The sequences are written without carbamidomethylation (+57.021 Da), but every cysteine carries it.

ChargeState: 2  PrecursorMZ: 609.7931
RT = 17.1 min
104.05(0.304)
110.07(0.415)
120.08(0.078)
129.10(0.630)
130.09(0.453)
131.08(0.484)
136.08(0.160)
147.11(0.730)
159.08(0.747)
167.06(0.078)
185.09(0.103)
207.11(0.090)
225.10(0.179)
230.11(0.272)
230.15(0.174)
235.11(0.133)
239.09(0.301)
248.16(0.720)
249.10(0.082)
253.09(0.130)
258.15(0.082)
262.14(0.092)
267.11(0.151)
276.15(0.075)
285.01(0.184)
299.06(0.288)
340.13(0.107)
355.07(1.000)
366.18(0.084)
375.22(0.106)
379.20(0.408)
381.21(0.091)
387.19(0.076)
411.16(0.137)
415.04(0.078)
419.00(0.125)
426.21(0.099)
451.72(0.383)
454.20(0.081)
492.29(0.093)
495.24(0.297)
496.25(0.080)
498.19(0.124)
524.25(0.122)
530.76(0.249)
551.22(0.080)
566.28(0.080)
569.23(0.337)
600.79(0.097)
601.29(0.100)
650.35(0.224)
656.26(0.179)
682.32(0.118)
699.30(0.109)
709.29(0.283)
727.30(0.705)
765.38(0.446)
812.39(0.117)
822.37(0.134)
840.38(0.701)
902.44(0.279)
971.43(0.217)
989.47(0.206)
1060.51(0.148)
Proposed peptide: SAASHDSAIMTK (99%)
Modified residues: none | Monoisotopic mass: 1217.5710 Da | Intensity explained: 75% | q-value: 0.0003
Assignments: [(147.11, "y1"), (248.16, "y2"), (379.20, "y3"), (492.29, "y4"), (650.35, "y6"), (765.38, "y7"), (902.44, "y8"), (451.72, "y8^2"), (989.47, "y9"), (495.24, "y9^2"), (1060.51, "y10"), (530.76, "y10^2"), (566.28, "y11^2"), (159.08, "b2"), (230.11, "b3"), (454.20, "b5"), (569.23, "b6"), (656.26, "b7"), (727.30, "b8"), (840.38, "b9"), (971.43, "b10"), (129.10, "y1-H2O"), (130.09, "y1-NH3"), (230.15, "y2-H2O"), (551.22, "b6-H2O"), (709.29, "b8-H2O"), (822.37, "b9-H2O"), (131.08, "a2"), (426.21, "a5"), (699.30, "a8"), (812.39, "a9"), (600.79, "precursor-H2O^2"), (225.10, "int(SH)"), (253.09, "int(HD)"), (340.13, "int(SHD)"), (387.19, "int(DSAI)"), (411.16, "int(ASHD)"), (104.05, "imm(M)"), (110.07, "imm(H)"), (601.29, "precursor-H2O^2 13C")]

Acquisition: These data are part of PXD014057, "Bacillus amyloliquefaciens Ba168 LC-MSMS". Species of origin: Bacillus amyloliquefaciens. Shotgun proteomic profiling of the secreted proteins of the biocontrol strain Bacillus amyloliquefaciens Ba168 to identify antimicrobial proteins active against apple blue mold (Penicillium expansum). A single culture supernatant protein sample was analysed; no comparative groups. Recorded for this sample: strain: Ba168 (CGMCC 6462); material: culture supernatant proteins; medium: inorganic nitrogen medium (glucose, ammonium sulfate); time: 72 h; extract: ammonium sulfate precipitate, tryptic digest. The protein sample was treated with trypsin for digestion. Note that the instrument was Q Exactive.